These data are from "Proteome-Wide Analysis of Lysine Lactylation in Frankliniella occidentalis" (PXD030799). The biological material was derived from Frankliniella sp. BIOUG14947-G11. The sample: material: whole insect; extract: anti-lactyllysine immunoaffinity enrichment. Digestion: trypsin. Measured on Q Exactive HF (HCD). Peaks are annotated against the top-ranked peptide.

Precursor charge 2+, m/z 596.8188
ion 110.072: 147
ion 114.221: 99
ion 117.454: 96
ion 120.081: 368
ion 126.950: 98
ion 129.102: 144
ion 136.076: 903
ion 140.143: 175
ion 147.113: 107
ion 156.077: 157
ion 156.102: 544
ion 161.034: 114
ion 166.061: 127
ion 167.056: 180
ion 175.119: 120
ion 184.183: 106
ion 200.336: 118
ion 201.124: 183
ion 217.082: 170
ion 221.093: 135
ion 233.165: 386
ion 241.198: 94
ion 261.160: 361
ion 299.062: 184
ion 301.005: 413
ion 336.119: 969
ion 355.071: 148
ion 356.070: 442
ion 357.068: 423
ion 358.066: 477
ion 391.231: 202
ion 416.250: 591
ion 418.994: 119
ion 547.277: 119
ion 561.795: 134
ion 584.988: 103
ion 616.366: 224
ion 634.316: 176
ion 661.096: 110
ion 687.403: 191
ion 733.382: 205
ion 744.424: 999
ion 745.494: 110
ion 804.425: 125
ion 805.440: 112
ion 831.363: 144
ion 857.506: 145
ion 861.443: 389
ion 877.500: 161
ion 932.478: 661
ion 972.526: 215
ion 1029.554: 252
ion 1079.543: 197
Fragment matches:
147.113 → y1 +K
416.250 → y4 +PTA
616.366 → y5 +K[Lactyl]
687.403 → y6 +A
744.424 → y7 +G
857.506 → y8 +L
972.526 → y9 +D
1029.554 → y10 +G
221.093 → b2 +YG
336.119 → b3 +D
129.102 → y1-H2O
201.124 → y2-NH3
136.076 → immonium Y
Ranked matches:
- YGDLGAK[Lactyl]PTAK	probable
Mods: lactylation on K7
Calculated mass: 1191.6136 Da
Mass error: +8.0 ppm
Bonds covered: 8 of 10
Order not shown by the fragments: P8-A10